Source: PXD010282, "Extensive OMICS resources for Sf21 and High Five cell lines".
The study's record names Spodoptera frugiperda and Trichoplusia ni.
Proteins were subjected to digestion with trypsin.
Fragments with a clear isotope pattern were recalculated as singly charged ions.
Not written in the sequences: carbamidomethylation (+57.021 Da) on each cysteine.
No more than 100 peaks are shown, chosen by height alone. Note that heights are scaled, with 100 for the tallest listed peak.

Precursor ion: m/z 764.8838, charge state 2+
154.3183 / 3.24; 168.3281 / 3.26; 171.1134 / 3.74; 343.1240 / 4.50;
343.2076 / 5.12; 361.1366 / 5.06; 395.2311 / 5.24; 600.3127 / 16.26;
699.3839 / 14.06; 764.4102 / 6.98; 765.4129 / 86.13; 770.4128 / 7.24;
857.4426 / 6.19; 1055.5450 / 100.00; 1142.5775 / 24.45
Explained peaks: {"343.2076": "y3", "600.3127": "y6", "699.3839": "y7", "770.4128": "y8", "857.4426": "y9", "1055.5450": "y11", "1142.5775": "y12", "171.1134": "b2", "361.1366": "internal-GSES"}
What it could be:
  IGSESPTSAVGAEAPR, 99%
Modified residues: none
Molecular formula: C63H105N19O25
Mass error: +0.1 ppm
Measured neutral mass: 1527.753 Da